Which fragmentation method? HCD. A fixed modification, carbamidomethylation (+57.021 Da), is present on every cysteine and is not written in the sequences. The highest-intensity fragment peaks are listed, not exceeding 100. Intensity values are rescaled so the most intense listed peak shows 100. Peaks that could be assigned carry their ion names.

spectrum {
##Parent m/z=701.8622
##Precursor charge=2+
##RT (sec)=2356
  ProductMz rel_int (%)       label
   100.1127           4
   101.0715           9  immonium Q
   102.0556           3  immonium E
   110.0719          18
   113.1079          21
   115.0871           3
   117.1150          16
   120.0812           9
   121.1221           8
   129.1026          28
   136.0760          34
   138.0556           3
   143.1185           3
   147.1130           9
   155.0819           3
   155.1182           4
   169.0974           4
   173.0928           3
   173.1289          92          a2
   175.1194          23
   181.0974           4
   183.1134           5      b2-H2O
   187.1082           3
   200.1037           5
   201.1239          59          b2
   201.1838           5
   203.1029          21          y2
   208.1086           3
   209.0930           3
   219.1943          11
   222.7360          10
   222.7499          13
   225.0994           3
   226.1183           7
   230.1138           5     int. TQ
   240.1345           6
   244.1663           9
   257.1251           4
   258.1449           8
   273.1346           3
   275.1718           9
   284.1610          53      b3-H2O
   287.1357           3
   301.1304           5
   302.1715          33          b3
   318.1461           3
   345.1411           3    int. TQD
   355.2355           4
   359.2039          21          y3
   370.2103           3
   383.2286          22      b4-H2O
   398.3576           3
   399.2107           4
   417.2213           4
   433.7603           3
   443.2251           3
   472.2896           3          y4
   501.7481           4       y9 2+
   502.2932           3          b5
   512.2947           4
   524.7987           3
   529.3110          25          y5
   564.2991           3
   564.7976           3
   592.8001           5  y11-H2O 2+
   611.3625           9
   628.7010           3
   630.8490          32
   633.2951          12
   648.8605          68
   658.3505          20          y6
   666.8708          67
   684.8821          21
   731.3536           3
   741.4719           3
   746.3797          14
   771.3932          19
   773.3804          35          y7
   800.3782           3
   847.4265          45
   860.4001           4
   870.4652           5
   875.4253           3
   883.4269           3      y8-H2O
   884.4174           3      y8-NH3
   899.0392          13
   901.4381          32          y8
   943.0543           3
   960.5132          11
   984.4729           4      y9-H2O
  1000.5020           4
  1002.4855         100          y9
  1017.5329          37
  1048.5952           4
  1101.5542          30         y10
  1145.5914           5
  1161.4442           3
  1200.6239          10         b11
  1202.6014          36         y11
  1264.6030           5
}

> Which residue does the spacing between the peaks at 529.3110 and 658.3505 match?
The distance between the peaks is 129.0395, which fits the residue mass of glutamate (E), 129.0426.

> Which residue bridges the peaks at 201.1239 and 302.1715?
The spacing of 101.0476 matches threonine (T), whose residue mass is 101.0477.

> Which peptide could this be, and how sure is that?
SITVTQDEGIRPS - 99%

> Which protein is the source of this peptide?
3-ketoacyl-CoA thiolase, peroxisomal (ACAA1, P09110), residues 239 to 251.

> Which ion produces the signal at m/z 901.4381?
The peak at m/z 901.4381 belongs to y8, i.e. the last 8 residues (QDEGIRPS), charge 1+.